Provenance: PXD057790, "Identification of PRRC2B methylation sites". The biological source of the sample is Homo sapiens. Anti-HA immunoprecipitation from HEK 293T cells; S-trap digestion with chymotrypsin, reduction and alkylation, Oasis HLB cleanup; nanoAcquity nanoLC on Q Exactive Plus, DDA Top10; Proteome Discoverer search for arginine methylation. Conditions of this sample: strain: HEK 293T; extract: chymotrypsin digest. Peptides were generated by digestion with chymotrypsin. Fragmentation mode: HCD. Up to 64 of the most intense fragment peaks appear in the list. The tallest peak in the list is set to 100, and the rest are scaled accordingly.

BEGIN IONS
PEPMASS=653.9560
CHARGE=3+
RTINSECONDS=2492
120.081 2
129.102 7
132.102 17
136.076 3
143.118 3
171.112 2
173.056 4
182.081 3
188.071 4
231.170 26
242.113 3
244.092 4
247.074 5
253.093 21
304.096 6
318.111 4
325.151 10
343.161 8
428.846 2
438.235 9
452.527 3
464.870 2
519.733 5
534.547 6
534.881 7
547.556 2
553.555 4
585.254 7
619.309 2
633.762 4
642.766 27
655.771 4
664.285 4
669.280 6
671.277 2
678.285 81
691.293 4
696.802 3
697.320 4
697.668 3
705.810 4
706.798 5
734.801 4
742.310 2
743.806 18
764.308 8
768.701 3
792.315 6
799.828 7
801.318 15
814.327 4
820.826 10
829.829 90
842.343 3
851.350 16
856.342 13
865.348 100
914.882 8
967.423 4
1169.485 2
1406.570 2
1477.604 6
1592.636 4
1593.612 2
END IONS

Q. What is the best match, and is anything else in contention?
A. HDKRDAEDAMDAMDGAVL
Assignment confidence: confident

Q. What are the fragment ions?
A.
- y1, 132.102
- y2, 231.170
- b2, 253.093
- b8, 967.423
- b9++, 519.733
- b10++, 585.254
- b11++, 642.766
- b12++, 678.285
- b13++, 743.806
- b14++, 801.318
- b15++, 829.829
- b16++, 865.348
- b17++, 914.882
- b11-H2O++, 633.762
- b12-H2O++, 669.280
- b13-H2O++, 734.801
- b14-H2O++, 792.315
- b15-H2O++, 820.826
- b16-H2O++, 856.342
- int AV-CO, 143.118
- int AV, 171.112
- int DG, 173.056
- int DGA, 244.092
- int MD, 247.074
- int MDG, 304.096
- int DAM, 318.111
- int DGAV, 343.161

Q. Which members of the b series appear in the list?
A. b2, b8, b9, b10, b11, b12, b13, b14, b15, b16 and b17.

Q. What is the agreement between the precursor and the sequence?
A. The deviation from the calculated m/z of 653.9560 is 0.0 ppm.

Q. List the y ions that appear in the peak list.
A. y1 and y2.

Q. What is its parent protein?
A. Serine/arginine-rich splicing factor 2 (SRSF2, Q01130), residues 63 to 80.